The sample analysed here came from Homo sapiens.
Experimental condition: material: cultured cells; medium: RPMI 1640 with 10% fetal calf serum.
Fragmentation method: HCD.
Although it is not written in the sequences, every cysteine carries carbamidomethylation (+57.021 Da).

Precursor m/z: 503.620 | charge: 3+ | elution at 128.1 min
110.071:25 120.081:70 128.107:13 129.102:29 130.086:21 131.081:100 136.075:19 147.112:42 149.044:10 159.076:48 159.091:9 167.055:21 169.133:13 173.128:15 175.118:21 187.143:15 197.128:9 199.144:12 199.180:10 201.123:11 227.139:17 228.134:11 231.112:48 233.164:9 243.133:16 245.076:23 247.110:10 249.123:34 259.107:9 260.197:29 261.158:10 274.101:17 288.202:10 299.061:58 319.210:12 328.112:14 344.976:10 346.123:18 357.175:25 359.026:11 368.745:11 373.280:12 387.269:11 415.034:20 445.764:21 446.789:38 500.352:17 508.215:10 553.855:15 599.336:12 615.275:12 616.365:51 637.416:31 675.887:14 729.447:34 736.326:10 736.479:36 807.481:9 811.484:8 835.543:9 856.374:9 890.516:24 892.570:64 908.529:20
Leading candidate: SADETIGVVHLVLR [confident, 99%]
Formula: C66H113N19O21 | Theoretical neutral mass: 1507.8358 Da | Cleavages seen: 11 of 13 | Organism: Homo sapiens | Precursor neutral mass: 1507.838 Da | Order not shown by the fragments: S1-A2, T5-I6
Assignments:
131.081: a2
892.570: y8
159.076: b2
446.789: y8^2+
736.479: y6
637.416: y5
110.071: imm H
175.118: y1
346.123: int. DET
274.101: b3
500.352: y4
553.855: y10^2+
675.887: y12^2+
328.112: int. DET-H2O
319.210: y5^2+
387.269: y3
368.745: y6^2+
288.202: y2
835.543: y7